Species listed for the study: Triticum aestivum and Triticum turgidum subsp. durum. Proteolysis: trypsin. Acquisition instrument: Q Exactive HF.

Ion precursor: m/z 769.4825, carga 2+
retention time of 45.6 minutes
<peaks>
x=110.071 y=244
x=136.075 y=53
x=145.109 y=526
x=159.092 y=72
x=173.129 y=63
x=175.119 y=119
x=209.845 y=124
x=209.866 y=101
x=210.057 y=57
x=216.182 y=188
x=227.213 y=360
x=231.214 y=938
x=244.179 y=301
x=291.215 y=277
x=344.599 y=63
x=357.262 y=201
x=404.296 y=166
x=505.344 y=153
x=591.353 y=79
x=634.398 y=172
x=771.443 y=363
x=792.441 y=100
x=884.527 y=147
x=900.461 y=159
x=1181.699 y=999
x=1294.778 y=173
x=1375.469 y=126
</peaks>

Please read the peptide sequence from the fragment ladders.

Precursor at m/z 769.4825 and 2+, hence neutral mass 1536.950 Da.

y-ion series, C-terminus onward, starting at 19.018 (water plus a proton):
y1 291.215: +272.197 = K(+144.10)
y2 404.296: +113.081 = L/I
y3 505.344: +101.048 = T
y4 634.398: +129.054 = E
y5 771.443: +137.045 = H
y6 884.527: +113.084 = L/I
y 1181.699: +297.172 = unidentified residues
y 1294.778: +113.079 = L/I
What is left from the last y ion to MH+: 243.18 = V with the terminal +144.10

From the N-terminus, the b series, with one proton (1.007) as its origin:
b1 244.179: +243.172 = V with the terminal +144.10
b2 357.262: +113.083 = L/I

That gives [iTRAQ4plex]-VL[297.172 Da]LHETLK[iTRAQ4plex]; these steps do not settle the rest. Leu and Ile weigh the same, so both are written L.

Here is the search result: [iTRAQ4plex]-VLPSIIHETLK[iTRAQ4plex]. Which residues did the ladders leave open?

297.172 = PSI (calculated 297.169)
Whole peptide: calculated 1536.948 Da, measured 1536.950.

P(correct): 0.99
Fragment ions:
ion	m/z
y1	291.215
y2	404.296
y3	505.344
y4	634.398
y5	771.443
y6	884.527
y9	1181.699
y9^2+	591.353
y10	1294.778
b1	244.179
b2	357.262
a1	216.182
imm H	110.071
whole tag	145.109